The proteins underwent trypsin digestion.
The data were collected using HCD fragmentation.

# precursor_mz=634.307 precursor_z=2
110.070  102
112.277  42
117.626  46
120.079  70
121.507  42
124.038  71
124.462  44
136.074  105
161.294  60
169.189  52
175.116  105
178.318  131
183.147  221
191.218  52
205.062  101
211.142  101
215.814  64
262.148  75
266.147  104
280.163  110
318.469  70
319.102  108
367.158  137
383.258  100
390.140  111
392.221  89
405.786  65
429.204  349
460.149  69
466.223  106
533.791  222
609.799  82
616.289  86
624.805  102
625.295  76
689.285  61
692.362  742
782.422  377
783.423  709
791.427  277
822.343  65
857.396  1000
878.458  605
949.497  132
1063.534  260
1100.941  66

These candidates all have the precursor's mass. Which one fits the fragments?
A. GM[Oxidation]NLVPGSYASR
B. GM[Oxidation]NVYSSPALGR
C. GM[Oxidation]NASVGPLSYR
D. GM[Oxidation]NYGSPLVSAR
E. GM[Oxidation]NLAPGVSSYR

Option C.

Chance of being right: 0.99
Peak labels: Y immonium 136.074; y1 175.116; b2 205.062; b3 319.102; b4 390.140; b5-NH3 460.149; prec-H2O 2+ 625.295; y6 692.362; y7 791.427; y8 878.458; y9 949.497; y10 1063.534